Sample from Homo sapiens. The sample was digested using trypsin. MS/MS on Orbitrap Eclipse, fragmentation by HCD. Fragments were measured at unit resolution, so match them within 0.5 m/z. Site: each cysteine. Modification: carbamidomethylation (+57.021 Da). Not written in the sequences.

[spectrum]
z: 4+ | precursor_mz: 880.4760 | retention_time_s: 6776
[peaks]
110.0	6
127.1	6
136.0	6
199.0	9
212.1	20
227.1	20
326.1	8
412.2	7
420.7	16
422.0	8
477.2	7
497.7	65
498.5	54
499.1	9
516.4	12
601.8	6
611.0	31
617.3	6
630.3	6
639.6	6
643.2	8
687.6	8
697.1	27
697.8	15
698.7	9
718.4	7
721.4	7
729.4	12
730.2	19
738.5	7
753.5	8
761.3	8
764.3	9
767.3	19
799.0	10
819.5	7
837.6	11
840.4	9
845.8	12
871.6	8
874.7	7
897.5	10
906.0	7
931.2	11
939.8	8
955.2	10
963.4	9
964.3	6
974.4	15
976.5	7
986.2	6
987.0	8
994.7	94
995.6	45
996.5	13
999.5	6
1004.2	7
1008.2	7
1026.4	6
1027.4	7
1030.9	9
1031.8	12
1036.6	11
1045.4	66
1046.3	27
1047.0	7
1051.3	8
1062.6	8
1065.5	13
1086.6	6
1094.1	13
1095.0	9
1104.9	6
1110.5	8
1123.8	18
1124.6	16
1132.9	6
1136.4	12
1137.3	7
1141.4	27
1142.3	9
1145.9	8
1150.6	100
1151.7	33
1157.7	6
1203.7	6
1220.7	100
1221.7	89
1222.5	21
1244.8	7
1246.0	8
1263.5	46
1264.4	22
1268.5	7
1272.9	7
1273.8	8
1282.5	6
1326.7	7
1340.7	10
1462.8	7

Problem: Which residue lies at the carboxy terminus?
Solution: Arginine, R.

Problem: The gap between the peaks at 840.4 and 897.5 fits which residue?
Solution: Here the gap is 57.1, a match for glycine (G) with its residue mass of 57.0.

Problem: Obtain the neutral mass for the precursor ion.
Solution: That works out to 3517.875 Da: (m/z − 1.00728) × 4.

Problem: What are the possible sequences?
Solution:
#1 PNNLSLVVHGPGDLRLENYPIPEPGPNEVLLR (confident)

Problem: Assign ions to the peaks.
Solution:
1150.6,b21^2
1220.7,y11
994.7,y9
1221.7,y11+i
1045.4,b19^2
497.7,y9^2
1263.5,b23^2
995.6,y9+i
611.0,y11^2
1141.4,y31^3 or b21-H2O^2
212.1,b2
767.3,b21^3
1123.8,y10
1124.6,y10+i
420.7,y7^2
974.4,b9
1065.5,y29^3
516.4,b10^2
1031.8,b10
837.6,b8
897.5,y8
1340.7,b25^2
840.4,y7
963.4,b18^2
326.1,b3
1244.8,y22^2
738.5,b7
721.4,b7-NH3
976.5,y9-H2O
819.5,b8-H2O
110.0,immonium H
639.6,b6
1157.7,a12
136.0,immonium Y
1203.7,y11-NH3

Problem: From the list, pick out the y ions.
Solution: y7, y8, y9, y10, y11, y22 and y29.

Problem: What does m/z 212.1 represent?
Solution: The peak at m/z 212.1 is b2: the first 2 residues (PN), charge 1+.

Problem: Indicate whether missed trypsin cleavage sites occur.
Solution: 1 skipped, after R15.